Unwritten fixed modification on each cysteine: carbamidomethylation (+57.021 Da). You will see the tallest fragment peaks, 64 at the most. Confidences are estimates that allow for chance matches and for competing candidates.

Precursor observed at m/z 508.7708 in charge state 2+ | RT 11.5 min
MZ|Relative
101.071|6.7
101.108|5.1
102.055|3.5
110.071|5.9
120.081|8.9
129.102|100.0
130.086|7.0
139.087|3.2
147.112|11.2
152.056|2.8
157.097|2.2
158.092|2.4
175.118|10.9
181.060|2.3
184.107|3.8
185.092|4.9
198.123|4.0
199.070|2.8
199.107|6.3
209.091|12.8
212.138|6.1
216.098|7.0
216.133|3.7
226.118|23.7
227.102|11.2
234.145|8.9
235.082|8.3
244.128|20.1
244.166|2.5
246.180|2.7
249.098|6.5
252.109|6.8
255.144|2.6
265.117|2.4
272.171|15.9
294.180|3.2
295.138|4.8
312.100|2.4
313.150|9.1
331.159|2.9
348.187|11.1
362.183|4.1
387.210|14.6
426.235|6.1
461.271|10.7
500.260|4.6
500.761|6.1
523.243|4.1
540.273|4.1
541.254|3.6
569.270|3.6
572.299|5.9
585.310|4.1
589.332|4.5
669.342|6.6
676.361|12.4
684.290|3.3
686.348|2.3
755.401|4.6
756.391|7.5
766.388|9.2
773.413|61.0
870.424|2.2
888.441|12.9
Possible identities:
1) KDPSQLNSK [0.99]
Modified residues: none
Calculated mass: 1015.5298 Da
Matched intensity: 69%
Backbone bonds with an ion: 8 of 8
Protein: THUMP domain-containing protein 1 (THUMPD1, Q9NXG2)
Position in protein: 272-280
Fragment assignments: y1 +K 147.112, y2 +S 234.145, y3 +N 348.187, y4 +L 461.271, y5 +Q 589.332, y6 +S 676.361, y7 +P 773.413, y7^2+ 387.210, y8 +D 888.441, b2 +KD 244.128, b8 870.424, y1-H2O 129.102, y1-NH3 130.086, y3-NH3 331.159, y5-NH3 572.299, y7-H2O 755.401, y7-NH3 756.391, b2-H2O 226.118, b2-NH3 227.102, a1 101.108, a2 216.133, precursor-NH3^2+ 500.260, internal PS-CO 157.097, internal PS 185.092, internal SQ 216.098, internal PSQ-H2O 295.138, internal PSQ 313.150, internal PSQL 426.235, internal PSQLN 540.273, Q immonium 101.071

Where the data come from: The material is from Homo sapiens. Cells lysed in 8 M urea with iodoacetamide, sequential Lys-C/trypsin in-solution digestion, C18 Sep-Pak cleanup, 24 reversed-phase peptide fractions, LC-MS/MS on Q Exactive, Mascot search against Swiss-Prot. Sample details: run type: fraction series; strain: MHCC97H; material: cells; health: hepatocellular carcinoma; method: Q Exactive, data-dependent LC-MS/MS. Fragmentation | HCD.